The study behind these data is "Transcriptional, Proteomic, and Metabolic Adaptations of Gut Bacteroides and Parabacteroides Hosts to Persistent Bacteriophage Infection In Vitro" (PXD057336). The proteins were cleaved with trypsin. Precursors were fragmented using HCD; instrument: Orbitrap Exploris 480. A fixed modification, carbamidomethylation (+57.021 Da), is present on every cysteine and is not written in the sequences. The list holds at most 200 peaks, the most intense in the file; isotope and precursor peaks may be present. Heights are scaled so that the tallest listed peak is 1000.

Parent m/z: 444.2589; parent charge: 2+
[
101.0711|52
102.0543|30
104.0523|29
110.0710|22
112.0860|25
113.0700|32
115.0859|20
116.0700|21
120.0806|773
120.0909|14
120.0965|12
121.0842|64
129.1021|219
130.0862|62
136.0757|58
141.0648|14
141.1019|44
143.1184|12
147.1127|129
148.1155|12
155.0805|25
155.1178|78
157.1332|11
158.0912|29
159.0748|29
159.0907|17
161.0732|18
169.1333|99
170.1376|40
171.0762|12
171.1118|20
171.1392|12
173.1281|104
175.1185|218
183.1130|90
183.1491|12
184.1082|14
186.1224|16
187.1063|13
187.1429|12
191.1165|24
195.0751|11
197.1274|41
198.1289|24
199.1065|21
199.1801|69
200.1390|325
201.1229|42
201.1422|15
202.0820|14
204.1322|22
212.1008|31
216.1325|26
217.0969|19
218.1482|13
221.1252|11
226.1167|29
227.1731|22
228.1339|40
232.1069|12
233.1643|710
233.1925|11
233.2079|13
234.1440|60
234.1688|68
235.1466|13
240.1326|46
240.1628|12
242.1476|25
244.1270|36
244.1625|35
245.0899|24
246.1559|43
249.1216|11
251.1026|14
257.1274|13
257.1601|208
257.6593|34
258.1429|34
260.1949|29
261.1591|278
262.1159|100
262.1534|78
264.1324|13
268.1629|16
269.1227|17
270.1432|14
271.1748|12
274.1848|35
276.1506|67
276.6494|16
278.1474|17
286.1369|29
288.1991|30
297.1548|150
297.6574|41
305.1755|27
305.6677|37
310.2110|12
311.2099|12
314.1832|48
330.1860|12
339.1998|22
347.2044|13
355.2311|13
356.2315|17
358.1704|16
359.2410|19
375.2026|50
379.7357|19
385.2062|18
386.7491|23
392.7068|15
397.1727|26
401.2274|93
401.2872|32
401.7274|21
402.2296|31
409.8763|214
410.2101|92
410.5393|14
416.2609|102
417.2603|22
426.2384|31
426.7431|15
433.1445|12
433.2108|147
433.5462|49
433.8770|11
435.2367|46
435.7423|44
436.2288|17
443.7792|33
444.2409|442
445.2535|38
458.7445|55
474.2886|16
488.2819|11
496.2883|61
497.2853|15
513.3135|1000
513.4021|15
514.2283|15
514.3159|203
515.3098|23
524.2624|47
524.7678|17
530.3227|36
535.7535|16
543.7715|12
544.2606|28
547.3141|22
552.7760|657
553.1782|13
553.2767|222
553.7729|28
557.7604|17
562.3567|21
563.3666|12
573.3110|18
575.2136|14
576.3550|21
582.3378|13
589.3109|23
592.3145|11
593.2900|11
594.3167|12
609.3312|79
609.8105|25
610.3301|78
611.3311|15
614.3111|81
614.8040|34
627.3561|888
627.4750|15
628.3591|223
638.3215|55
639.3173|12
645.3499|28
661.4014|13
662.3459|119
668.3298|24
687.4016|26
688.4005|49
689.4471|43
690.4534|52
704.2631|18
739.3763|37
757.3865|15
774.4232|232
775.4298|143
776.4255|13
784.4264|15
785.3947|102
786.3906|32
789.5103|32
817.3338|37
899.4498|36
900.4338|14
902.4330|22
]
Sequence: LFNPGIAR
How sure: very strong
Modifications: none
Calculated mass: 886.5025 Da
Precursor error: +0.9 ppm
Intensity explained: 44%
Precursor neutral mass: 886.503 Da
Order not shown by the fragments: none
Ion assignments: 513.3135 is y5, 627.3561 is y6, 120.0806 is F immonium, 233.1643 is a2, 261.1591 is b2, 774.4232 is y7, 628.3591 is y6 iso1, 175.1185 is y1, 257.1601 is y5 2+, 514.3159 is y5 iso1, 775.4298 is y7 iso1, 416.2609 is y4, 262.1159 is int FN, 121.0842 is F immonium iso1, 496.2883 is y5-NH3, 375.2026 is b3, 314.1832 is y6 2+, 246.1559 is y2, 305.6677 is y6-NH3 2+, 257.6593 is y5 2+ iso1, 212.1008 is int NP, 158.0912 is y1-NH3, 242.1476 is int GIA, 155.0805 is int PG, 112.0860 is R-NH3 immonium, 339.1998 is int PGIA, 417.2603 is y4 iso1, 171.1118 is int GI, 359.2410 is y3, 269.1227 is int NPG, 268.1629 is int PGI, 184.1082 is int NP-CO, 347.2044 is a3, 143.1184 is int GI-CO